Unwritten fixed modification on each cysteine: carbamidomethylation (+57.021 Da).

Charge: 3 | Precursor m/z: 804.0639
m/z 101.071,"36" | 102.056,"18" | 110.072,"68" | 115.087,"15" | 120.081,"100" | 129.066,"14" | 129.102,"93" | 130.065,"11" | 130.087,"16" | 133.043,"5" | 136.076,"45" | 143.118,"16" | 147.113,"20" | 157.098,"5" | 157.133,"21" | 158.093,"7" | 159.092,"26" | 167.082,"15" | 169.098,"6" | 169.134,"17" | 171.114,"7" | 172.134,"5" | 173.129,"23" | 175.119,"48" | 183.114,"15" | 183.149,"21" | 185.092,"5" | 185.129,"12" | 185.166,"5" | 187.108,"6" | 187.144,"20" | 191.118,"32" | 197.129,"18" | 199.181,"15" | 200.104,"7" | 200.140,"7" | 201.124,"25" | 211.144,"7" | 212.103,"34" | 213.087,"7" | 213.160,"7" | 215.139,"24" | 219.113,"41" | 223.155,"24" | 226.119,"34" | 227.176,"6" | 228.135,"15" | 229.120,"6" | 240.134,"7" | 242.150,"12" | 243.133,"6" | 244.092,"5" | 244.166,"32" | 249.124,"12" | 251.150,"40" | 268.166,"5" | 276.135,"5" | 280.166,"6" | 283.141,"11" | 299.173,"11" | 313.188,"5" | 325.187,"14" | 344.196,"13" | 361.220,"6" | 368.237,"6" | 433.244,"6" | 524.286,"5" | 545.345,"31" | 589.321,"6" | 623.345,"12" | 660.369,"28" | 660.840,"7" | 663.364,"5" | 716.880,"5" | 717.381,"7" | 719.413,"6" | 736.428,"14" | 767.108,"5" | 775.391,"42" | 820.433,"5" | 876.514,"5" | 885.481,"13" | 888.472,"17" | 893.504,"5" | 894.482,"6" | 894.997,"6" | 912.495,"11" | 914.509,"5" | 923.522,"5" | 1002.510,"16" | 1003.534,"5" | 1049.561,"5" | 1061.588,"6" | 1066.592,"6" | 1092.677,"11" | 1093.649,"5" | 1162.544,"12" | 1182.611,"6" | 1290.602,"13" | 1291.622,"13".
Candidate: AFLTFTVDPQGACNLDDALSVR
Match confidence: high, 99%
PTMs: only the fixed ones
Chemical formula: C105H164N28O35S
Precursor mass error: +2.7 ppm
Protein's organism: Homo sapiens
Observed mass: 2409.170 Da
Peak identities: y1 (175.119), y3 (361.220), y5 (545.345), y6 (660.369), y7 (775.391), y8 (888.472), y9 (1002.510), y10 (1162.544), y12 (1290.602), b2 (219.113), b4 (433.244), y1-NH3 (158.093), y3-NH3 (344.196), a2 (191.118), int PQG (283.141), imm(Q) (101.071), imm(F) (120.081), imm(C(cam)) (133.043)

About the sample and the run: The analysed material came from Homo sapiens. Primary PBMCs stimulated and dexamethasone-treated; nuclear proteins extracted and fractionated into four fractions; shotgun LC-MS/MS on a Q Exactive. Experimental condition: material: peripheral blood mononuclear cells; treatment: inflammatory stimulation plus dexamethasone; extract: nuclear proteins; method: Q Exactive LC-MS/MS. Protease used: trypsin. The method of fragmentation was HCD.